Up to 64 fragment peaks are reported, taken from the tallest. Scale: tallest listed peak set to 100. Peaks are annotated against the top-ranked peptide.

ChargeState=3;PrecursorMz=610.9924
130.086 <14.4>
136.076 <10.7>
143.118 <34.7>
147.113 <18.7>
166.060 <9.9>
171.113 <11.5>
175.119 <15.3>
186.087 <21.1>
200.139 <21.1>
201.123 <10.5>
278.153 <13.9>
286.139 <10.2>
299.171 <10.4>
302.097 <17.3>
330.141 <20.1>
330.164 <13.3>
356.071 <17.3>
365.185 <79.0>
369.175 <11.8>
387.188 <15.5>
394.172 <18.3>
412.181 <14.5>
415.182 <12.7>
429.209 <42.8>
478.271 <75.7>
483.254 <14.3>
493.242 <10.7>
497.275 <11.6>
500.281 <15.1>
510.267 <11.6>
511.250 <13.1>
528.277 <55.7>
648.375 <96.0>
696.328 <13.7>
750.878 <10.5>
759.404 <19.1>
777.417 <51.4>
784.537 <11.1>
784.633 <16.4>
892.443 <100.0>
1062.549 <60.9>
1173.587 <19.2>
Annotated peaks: 130.086 -> y1-NH3 | 143.118 -> internal GL-CO | 147.113 -> y1 | 171.113 -> internal GL | 186.087 -> internal GQ | 201.123 -> internal LS | 278.153 -> y2 | 286.139 -> internal GLD | 299.171 -> internal IQG | 302.097 -> internal DEG | 330.141 -> internal GSGQ | 365.185 -> y3 | 412.181 -> b5-NH3 | 415.182 -> internal GLDE | 429.209 -> b5 | 478.271 -> y4 | 500.281 -> a6 | 510.267 -> b6-H2O | 511.250 -> b6-NH3 | 528.277 -> b6 | 648.375 -> y6 | 759.404 -> y7-H2O | 777.417 -> y7 | 892.443 -> y8 | 1062.549 -> y10 | 1173.587 -> y11-NH3
What it could be:
  VGSGQVIQGLDEGILSMK (99%)
Modified residues: none
Error: -0.2 ppm
Intensity explained: 79%
Backbone bonds with an ion: 10 of 17
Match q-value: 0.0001
From protein: peptidylprolyl isomerase (KK1_012281, A0A151TG42)
Residues: 161-178
Species: Cajanus cajan
Precursor neutral mass: 1829.955 Da

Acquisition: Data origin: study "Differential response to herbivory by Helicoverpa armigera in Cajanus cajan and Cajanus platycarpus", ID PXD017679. The biological material was derived from Cajanus cajan. The sample: material: leaf. Cleaved with trypsin. The peptides were measured on Q Exactive HF.